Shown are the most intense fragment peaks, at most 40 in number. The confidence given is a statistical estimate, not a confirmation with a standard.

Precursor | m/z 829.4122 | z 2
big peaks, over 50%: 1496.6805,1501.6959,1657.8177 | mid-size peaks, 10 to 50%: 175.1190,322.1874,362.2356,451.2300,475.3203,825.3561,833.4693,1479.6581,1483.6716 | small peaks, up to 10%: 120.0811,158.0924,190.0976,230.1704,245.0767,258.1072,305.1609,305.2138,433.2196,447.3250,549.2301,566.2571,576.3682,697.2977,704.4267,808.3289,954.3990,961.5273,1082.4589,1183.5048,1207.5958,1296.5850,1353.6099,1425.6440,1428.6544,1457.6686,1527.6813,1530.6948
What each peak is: F immonium = 120.08; y1-NH3 = 158.09; y1 = 175.12; int N(+0.98)E = 245.08; int QE = 258.11; y2-NH3 = 305.16; intact tag = 305.21; y2 = 322.19; b1 = 362.24; y3-H2O = 433.22; a2 = 447.33; y3 = 451.23; b2 = 475.32; y4-NH3 = 549.23; y4 = 566.26; b3 = 576.37; y5 = 697.30; b4 = 704.43; y6-NH3 = 808.33; y6 = 825.36; b5 = 833.47; y7 = 954.40; b6 = 961.53; y8 = 1082.46; y9 = 1183.50; b8 = 1207.60; y10 = 1296.59; parent = 1657.82
Likeliest peptide: (+304.21)-GITQEQMN(+0.98)EFR
Confidence: confident
Calculated mass: 1656.8102 Da
Precursor mass error: -0.2 ppm
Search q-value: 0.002
Taxon: Homo sapiens
Neutral mass: 1656.810 Da
Order not fixed by the main ion series: none

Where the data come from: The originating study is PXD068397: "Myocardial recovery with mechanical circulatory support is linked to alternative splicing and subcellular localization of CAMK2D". The sample was obtained from Homo sapiens. enzyme=trypsin. These spectra were measured on Q Exactive HF-X. Fragment m/z values are singly charged equivalents where a charge could be assigned, and as recorded otherwise.